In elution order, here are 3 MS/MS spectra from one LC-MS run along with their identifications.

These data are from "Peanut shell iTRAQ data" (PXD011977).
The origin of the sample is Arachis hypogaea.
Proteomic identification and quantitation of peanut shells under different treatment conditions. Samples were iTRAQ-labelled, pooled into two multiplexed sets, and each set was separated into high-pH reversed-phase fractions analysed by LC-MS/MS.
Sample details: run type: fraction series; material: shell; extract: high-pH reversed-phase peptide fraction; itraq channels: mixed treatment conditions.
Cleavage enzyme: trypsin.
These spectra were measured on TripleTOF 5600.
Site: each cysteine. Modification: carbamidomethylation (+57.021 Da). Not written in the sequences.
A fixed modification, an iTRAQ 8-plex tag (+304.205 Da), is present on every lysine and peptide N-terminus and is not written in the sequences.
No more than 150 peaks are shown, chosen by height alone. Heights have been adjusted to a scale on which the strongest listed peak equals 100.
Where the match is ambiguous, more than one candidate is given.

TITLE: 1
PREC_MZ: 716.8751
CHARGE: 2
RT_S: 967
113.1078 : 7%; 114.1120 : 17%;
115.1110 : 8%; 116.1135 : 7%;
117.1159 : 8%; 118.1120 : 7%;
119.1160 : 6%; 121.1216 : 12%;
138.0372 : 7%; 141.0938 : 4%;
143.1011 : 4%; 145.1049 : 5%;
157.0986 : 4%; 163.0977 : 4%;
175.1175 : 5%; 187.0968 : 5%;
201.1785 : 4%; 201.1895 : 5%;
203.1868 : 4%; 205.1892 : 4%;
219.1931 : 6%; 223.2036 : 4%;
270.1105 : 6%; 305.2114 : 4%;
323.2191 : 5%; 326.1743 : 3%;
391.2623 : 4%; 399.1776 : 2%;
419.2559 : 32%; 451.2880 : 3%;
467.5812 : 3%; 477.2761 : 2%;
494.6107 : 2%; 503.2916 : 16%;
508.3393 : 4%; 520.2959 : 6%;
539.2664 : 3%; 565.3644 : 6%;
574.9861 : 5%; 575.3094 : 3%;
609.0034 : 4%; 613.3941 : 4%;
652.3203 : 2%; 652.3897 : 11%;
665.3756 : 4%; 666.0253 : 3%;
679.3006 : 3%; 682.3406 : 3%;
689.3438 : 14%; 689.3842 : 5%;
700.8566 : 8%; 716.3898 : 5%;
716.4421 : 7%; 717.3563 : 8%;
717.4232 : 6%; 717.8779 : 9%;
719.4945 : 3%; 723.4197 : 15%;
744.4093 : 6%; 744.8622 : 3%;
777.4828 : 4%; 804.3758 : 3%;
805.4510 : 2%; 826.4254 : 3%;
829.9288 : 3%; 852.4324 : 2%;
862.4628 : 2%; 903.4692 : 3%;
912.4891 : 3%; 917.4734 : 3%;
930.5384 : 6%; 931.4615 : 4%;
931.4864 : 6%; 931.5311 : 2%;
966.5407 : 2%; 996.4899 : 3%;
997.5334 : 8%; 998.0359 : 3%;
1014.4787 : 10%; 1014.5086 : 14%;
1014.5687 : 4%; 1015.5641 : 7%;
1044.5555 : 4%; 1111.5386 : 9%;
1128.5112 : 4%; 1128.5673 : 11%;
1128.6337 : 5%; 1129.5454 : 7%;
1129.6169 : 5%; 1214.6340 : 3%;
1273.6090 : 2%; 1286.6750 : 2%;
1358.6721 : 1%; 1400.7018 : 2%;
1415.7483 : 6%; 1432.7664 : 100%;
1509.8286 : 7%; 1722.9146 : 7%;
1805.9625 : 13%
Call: NPLDADNLTR
Chance of being right: 0.99
Calculated monoisotopic mass: 1431.7625 Da | Matched intensity: 42% | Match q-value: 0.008
Annotation: 1432.7664 -> precursor | 419.2559 -> b1 | 114.1120 -> reporter | 503.2916 -> y4 | 689.3438 -> y6 | 1014.5086 -> y9 | 121.1216 -> reporter | 115.1110 -> reporter | 117.1159 -> reporter | 113.1078 -> reporter | 116.1135 -> reporter | 118.1120 -> reporter | 119.1160 -> reporter | 744.4093 -> b4 | 175.1175 -> y1 | 305.2114 -> tag ion | 391.2623 -> a1 | 917.4734 -> y8 | 804.3758 -> y7 | 912.4891 -> b6-H2O | 996.4899 -> y9-H2O

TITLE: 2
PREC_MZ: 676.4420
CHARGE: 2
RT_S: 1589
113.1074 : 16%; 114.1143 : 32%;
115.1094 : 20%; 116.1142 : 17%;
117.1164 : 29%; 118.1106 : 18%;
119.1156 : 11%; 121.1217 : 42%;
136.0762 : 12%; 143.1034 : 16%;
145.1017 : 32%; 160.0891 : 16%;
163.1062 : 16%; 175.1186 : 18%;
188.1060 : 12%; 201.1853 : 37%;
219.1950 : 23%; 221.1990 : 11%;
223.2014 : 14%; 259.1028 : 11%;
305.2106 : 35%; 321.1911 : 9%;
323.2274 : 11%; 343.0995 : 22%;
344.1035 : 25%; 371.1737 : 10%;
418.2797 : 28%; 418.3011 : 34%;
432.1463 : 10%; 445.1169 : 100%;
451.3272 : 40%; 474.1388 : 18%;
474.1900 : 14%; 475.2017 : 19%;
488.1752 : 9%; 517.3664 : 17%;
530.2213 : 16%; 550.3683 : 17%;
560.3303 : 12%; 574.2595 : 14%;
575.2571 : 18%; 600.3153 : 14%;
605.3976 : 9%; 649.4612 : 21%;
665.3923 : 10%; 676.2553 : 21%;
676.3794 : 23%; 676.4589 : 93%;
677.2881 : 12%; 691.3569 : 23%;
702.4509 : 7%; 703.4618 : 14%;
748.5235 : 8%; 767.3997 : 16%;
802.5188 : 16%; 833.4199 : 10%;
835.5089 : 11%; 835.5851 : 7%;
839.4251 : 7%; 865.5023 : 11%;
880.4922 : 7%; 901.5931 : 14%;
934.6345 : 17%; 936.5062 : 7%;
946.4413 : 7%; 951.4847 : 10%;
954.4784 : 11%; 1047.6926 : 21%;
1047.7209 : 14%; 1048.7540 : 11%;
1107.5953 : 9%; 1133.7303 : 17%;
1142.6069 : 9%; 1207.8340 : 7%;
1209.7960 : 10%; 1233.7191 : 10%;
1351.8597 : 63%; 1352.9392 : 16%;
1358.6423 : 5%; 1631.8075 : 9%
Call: LVSVVVK
Chance of being right: 0.90
Calculated monoisotopic mass: 1350.9060 Da | Matched intensity: 35% | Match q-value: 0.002
Annotation: 676.4589 -> precursor++ | 121.1217 -> reporter | 451.3272 -> y1 | 305.2106 -> tag ion | 418.3011 -> b1 | 114.1143 -> reporter | 117.1164 -> reporter | 418.2797 -> y5++ | 649.4612 -> y3 | 115.1094 -> reporter | 118.1106 -> reporter | 116.1142 -> reporter | 934.6345 -> y6 | 517.3664 -> b2 | 113.1074 -> reporter | 802.5188 -> b5 | 703.4618 -> b4 | 901.5931 -> b6 | 119.1156 -> reporter | 748.5235 -> y4

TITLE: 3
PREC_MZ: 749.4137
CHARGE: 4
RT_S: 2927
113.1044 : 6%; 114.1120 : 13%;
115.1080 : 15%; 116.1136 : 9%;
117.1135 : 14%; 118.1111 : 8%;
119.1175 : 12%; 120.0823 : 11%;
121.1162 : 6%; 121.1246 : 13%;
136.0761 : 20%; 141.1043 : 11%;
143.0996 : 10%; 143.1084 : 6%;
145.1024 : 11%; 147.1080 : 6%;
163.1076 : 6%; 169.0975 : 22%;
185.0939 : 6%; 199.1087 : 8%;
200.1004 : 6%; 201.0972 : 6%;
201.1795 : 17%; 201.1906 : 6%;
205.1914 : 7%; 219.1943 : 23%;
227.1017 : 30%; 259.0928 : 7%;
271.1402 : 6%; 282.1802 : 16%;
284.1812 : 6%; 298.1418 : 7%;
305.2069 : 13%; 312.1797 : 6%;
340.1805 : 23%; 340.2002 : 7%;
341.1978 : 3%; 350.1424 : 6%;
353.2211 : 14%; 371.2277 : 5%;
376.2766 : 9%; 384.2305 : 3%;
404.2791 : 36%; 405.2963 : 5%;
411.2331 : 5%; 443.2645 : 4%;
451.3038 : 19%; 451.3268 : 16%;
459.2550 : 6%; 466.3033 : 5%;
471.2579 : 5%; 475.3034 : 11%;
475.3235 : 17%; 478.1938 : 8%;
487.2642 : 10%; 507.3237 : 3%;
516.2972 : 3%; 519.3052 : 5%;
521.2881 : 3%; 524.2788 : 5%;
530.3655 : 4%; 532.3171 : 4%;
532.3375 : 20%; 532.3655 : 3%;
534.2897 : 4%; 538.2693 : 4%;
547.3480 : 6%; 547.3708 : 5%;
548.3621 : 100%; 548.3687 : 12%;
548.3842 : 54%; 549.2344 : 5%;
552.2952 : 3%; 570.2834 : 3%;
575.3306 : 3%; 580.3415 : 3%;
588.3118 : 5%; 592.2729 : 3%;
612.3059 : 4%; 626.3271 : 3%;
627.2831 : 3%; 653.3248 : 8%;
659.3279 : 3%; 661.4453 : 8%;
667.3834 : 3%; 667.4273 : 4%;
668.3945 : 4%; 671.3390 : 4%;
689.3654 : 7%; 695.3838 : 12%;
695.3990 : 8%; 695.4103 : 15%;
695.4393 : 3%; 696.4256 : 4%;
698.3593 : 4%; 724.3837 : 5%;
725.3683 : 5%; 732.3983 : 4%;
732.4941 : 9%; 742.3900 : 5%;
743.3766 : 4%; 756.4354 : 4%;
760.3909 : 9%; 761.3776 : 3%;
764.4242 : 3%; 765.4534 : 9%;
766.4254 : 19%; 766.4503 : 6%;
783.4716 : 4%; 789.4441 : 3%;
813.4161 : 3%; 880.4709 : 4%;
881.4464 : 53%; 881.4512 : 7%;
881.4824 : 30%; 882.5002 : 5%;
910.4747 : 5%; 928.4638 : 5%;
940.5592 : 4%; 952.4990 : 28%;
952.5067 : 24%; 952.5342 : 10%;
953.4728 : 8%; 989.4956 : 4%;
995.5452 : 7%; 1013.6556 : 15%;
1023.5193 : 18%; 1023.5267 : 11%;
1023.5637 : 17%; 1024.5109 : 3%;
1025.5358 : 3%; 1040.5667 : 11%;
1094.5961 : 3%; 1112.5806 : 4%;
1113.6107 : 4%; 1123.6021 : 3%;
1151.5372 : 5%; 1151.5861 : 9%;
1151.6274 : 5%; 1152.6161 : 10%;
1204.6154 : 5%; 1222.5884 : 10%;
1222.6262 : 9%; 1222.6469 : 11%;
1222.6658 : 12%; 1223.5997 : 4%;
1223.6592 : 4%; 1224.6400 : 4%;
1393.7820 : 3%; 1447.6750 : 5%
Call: VAGYADAAQAPELFTTAPALAIPK
Chance of being right: 0.99
Calculated monoisotopic mass: 2993.6687 Da | Matched intensity: 28% | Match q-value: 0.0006
Annotation: 404.2791 -> b1 | 881.4824 -> b6 | 952.5067 -> b7 | 532.3375 -> b3 | 136.0761 -> imm Y | 766.4254 -> b5 | 475.3235 -> b2 | 451.3268 -> y1 | 282.1802 -> internal PAL | 1013.6556 -> y7 | 115.1080 -> reporter | 117.1135 -> reporter | 114.1120 -> reporter | 548.3687 -> y2 | 119.1175 -> reporter | 1023.5267 -> b8 | 1222.6469 -> b10 | 1151.5861 -> b9 | 732.4941 -> y4 | 116.1136 -> reporter | 765.4534 -> y12-NH3++ | 661.4453 -> y3 | 695.3990 -> b4 | 118.1111 -> reporter | 995.5452 -> a8 | 121.1162 -> reporter | 271.1402 -> internal AAQ | 113.1044 -> reporter | 1204.6154 -> b10-H2O | 466.3033 -> internal PALAI | 1223.6592 -> b10 isotope | 1123.6021 -> a9